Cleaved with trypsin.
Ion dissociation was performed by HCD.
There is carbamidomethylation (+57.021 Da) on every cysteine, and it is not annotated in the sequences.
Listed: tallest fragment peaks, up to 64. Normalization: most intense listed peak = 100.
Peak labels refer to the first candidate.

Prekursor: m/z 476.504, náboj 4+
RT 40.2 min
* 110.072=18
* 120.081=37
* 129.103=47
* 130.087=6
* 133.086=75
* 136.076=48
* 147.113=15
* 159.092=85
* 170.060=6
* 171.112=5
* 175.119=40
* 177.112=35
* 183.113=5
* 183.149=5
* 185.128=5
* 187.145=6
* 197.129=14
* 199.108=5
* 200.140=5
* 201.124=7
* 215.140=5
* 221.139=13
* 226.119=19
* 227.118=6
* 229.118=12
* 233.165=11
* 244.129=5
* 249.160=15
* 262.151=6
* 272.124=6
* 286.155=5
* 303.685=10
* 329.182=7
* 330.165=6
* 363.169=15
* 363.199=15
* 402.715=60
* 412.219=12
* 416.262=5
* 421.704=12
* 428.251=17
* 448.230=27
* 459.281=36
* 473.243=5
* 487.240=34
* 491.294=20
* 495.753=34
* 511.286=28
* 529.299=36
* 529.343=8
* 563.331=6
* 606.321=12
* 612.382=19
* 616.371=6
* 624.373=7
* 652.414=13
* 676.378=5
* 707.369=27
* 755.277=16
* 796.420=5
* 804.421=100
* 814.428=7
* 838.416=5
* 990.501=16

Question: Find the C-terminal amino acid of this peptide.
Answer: Arginine, i.e. R.

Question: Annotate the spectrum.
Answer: W immonium = 159.092 | int PT-CO = 171.112 | y1 = 175.119 | b2-NH3 = 183.113 | int TL-CO = 187.145 | int TL-H2O = 197.129 | int PT = 199.108 | b2 = 200.140 | int VT = 201.124 | int TL = 215.140 | int EV = 229.118 | int DK = 244.129 | y2 = 262.151 | int DGV = 272.124 | int VW = 286.155 | b3 = 329.182 | int EVT = 330.165 | y3 = 363.199 | y7^2+ = 402.715 | b4 = 428.251 | y8-NH3^2+ = 487.240 | y4 = 491.294 | y8^2+ = 495.753 | b5-H2O = 511.286 | b5 = 529.299 | y5 = 606.321 | b6-H2O = 624.373 | y6 = 707.369 | b8-H2O = 796.420 | y7 = 804.421 | b8 = 814.428 | y8 = 990.501

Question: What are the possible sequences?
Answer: KAEVTLDGVWPTDKTSR
P(correct): 99%
Competing matches: -

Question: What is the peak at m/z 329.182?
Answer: m/z 329.182 is b3: the first 3 residues (KAE), charge 1+.